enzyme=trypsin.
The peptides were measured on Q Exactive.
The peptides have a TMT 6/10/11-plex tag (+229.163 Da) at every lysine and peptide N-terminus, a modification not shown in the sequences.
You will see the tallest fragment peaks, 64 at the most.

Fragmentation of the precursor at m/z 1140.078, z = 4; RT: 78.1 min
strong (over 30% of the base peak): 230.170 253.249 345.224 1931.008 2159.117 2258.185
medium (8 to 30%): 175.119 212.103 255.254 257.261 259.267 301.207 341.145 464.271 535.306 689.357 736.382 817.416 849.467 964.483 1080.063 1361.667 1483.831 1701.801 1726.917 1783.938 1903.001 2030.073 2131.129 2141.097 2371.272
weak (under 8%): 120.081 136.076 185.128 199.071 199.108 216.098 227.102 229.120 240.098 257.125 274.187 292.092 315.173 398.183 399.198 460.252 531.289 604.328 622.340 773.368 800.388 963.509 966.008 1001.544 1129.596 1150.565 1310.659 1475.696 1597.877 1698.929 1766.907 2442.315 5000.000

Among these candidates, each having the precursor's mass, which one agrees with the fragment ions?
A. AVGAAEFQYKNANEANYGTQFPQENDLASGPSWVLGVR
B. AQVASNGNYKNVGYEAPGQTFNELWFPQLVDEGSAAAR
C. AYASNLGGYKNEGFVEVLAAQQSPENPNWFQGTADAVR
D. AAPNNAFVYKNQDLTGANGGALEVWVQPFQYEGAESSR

AYASNLGGYKNEGFVEVLAAQQSPENPNWFQGTADAVR, labeled C.

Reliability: 99%
Fragment ions:
175.119 → y1
274.187 → y2
345.224 → y3
460.252 → y4
531.289 → y5
689.357 → y7
817.416 → y8
964.483 → y9
1150.565 → y10
1361.667 → y12
1475.696 → y13
1701.801 → y15
301.207 → b1
464.271 → b2
535.306 → b3
622.340 → b4
736.382 → b5
849.467 → b6
963.509 → b8
1483.831 → b10
1597.877 → b11
1726.917 → b12
1783.938 → b13
1931.008 → b14
966.008 → b14^2+
2030.073 → b15
2159.117 → b16
1080.063 → b16^2+
2258.185 → b17
1129.596 → b17^2+
2371.272 → b18
2442.315 → b19
800.388 → y8-NH3
604.328 → b4-H2O
1766.907 → b13-NH3
2141.097 → b16-H2O
1698.929 → a12
1903.001 → a14
2131.129 → a16
185.128 → int. LA
199.108 → int. PE-CO
212.103 → int. NP
216.098 → int. QS
227.102 → int. PE
229.120 → int. VE
257.125 → int. QQ
341.145 → int. PEN
398.183 → int. PNW
399.198 → int. AAQQ
120.081 → immonium F
136.076 → immonium Y
230.170 → cleaved tag